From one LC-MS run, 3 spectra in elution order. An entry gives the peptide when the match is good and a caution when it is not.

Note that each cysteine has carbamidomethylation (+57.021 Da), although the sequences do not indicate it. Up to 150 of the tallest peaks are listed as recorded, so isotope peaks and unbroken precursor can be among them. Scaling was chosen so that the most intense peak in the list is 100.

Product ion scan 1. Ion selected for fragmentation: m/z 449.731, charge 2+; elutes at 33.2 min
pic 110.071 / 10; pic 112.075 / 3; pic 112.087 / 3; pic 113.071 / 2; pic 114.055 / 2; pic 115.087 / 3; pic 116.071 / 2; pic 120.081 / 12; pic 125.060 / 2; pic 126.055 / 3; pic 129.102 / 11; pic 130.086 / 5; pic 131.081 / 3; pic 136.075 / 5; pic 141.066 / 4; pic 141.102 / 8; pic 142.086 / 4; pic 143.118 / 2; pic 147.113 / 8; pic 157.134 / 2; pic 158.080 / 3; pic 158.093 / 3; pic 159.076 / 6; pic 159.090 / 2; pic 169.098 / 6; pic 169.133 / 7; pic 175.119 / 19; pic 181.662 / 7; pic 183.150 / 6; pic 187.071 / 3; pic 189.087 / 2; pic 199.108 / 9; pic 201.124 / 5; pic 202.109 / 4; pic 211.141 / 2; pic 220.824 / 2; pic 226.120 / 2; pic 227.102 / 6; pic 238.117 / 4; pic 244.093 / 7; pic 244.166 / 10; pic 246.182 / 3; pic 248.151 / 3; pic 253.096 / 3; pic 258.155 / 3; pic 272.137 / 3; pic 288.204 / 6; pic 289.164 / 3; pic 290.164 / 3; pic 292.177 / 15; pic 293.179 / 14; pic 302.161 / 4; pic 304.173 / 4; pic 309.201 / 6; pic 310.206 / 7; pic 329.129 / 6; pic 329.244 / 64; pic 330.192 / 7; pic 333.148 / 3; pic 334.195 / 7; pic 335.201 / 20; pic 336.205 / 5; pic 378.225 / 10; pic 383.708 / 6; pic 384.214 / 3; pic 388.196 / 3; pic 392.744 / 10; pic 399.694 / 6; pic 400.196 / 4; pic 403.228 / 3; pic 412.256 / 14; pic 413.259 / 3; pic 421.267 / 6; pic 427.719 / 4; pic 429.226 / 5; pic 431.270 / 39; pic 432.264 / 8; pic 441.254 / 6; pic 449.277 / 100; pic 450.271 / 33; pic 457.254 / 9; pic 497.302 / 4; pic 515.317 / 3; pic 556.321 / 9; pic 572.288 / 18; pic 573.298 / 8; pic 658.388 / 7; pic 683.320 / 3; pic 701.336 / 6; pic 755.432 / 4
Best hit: not identified

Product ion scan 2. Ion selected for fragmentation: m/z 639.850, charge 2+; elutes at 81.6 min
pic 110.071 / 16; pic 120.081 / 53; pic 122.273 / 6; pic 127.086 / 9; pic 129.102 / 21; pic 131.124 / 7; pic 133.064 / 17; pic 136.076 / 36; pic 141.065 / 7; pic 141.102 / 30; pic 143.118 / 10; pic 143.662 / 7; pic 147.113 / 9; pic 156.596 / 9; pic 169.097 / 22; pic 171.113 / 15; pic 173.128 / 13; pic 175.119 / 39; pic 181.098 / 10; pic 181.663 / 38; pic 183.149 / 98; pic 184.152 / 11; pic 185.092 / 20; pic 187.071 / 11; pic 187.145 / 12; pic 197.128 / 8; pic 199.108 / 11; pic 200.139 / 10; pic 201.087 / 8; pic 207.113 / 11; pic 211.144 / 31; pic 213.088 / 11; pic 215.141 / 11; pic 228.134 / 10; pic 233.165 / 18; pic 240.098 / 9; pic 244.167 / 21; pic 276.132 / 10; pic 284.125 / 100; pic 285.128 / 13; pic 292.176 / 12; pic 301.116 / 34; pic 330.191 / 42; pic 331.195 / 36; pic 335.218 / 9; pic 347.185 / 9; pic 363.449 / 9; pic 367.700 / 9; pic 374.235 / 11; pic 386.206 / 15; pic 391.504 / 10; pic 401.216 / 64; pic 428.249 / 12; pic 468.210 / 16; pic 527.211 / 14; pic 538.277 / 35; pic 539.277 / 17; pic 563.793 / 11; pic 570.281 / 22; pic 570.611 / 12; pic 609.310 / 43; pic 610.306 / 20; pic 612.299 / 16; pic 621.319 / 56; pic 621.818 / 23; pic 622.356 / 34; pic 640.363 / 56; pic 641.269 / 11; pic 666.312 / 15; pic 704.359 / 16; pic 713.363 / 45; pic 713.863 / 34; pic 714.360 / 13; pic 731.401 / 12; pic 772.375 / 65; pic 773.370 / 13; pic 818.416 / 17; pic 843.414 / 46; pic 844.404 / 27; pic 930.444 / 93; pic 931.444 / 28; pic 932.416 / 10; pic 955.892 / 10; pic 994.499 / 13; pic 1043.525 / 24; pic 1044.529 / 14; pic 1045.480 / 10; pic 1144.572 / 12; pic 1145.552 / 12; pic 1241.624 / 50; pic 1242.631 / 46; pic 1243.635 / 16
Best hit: no reliable match
Part of the spectrum fits: PLPADPSPTLSAYAHPER [z=3] - y1 175.119, b2 211.144, y3 401.216, y4 538.277, y5 609.310, y6 772.375, y7 843.414, y8 930.444, y9 1043.525, y10 1144.572, y11 1241.624

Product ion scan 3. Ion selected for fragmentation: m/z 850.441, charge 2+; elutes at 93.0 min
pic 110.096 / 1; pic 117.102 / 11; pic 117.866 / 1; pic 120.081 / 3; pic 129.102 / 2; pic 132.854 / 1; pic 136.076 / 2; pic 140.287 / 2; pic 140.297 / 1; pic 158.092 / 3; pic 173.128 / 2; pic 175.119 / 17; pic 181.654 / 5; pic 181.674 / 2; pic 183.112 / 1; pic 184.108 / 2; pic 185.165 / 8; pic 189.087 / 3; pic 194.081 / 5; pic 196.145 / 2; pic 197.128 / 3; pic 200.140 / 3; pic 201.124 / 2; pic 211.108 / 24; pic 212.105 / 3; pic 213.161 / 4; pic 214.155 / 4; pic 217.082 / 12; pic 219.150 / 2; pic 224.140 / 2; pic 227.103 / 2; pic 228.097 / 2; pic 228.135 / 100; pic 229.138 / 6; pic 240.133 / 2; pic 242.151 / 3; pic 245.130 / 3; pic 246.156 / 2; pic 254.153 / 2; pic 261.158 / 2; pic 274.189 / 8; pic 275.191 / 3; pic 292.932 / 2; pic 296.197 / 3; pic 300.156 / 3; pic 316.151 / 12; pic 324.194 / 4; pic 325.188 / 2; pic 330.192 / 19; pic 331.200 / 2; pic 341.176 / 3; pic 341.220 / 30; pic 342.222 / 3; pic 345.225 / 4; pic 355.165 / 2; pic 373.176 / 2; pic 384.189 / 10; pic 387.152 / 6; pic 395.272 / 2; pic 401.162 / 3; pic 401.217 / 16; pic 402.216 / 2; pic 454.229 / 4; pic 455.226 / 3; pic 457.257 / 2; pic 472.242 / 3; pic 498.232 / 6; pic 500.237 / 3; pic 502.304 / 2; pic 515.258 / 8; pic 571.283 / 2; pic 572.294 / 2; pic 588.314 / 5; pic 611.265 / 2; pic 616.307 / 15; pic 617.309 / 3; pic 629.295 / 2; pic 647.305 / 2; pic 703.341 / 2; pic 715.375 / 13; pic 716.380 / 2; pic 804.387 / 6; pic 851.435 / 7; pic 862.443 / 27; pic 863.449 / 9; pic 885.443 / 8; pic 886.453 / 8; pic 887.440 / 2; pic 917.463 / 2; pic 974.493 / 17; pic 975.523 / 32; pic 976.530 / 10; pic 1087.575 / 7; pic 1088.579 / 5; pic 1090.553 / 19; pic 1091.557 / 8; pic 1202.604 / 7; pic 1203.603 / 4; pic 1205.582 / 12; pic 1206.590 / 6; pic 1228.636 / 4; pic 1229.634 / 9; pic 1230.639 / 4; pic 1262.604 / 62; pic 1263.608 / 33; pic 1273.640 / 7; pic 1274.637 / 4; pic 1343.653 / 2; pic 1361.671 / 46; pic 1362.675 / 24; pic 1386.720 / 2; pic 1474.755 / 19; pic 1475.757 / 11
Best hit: unassigned

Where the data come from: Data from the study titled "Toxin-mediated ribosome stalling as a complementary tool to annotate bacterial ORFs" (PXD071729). Sampled organism(s): Mycobacterium tuberculosis H37Rv. Proteolysis was carried out with trypsin. Mass spectrometer: Orbitrap Eclipse.